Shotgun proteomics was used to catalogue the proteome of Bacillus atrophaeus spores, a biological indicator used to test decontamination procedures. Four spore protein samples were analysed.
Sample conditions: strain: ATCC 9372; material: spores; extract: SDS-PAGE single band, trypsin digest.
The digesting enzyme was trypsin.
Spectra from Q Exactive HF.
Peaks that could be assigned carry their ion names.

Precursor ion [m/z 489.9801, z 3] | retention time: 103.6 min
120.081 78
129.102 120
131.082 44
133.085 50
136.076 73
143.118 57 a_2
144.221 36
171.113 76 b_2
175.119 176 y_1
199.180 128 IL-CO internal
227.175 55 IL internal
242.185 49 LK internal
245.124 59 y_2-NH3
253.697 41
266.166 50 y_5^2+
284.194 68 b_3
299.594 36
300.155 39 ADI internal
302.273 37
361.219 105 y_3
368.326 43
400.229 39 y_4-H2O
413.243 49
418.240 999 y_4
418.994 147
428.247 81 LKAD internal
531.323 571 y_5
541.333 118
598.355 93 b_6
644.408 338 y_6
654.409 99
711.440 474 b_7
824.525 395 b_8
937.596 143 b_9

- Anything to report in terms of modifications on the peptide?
  No, none.

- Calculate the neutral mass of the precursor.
  In daltons, 1466.918, from (m/z − 1.00728) × 3.

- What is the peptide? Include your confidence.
  1. GILKADIILIGVSR, secure